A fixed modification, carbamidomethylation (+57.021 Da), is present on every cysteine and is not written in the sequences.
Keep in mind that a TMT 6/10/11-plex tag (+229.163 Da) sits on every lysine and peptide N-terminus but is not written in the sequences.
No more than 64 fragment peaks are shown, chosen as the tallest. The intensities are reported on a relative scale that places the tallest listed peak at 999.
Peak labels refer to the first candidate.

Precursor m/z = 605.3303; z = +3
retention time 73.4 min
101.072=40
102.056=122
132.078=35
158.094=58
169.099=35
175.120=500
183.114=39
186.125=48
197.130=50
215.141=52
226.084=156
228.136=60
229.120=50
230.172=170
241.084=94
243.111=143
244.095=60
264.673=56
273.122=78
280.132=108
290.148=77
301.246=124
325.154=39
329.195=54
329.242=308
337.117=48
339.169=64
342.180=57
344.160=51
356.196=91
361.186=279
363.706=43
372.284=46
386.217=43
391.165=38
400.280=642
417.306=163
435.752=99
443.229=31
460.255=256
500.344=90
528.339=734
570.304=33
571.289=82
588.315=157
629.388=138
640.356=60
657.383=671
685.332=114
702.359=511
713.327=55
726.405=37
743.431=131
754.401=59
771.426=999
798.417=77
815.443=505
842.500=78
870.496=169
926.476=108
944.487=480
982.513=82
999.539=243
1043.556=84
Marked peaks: 101.07: imm. Q | 102.06: imm. E | 158.09: y1-NH3 | 175.12: y1 | 226.08: EN-H2O internal | 228.14: LN internal | 229.12: VE internal | 230.17: whole tag | 243.11: NQ internal | 244.10: EN internal | 273.12: y2-NH3 | 290.15: y2 | 301.25: a1 | 329.24: b1 | 342.18: NQV internal | 344.16: y3-NH3 | 356.20: LNQ internal | 361.19: y3 | 372.28: a2 | 400.28: b2 | 443.23: y4-NH3 | 460.26: y4 | 500.34: a3 | 528.34: b3 | 570.30: y5-H2O | 571.29: y5-NH3 | 588.32: y5 | 629.39: a4 | 640.36: b4-NH3 | 657.38: b4 | 685.33: y6-NH3 | 702.36: y6 | 743.43: a5 | 754.40: b5-NH3 | 771.43: b5 | 798.42: y7-NH3 | 815.44: y7 | 842.50: a6 | 870.50: b6 | 926.48: y8-H2O | 944.49: y8 | 982.51: b7-NH3 | 999.54: b7 | 1043.56: y9
Peptide candidates:
- VAQENVELNQVADR, probability 99%
Modifications: only the fixed ones; Precursor mass error: +8.7 ppm; Bonds covered: 13 of 13; Organism: Desulfitobacterium hafniense; Precursor neutral mass: 1812.969 Da

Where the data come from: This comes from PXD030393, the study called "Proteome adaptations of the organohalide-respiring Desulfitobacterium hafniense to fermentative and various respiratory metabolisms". Organism of origin: Desulfitobacterium hafniense DCB-2. Experimental condition: strain: DCB-2; material: cells; extract: OFF-Gel peptide fraction; fraction: 01. The protein sample was treated with trypsin for digestion. Mass spectrometer: Orbitrap Fusion Lumos. Fragmentation method: HCD.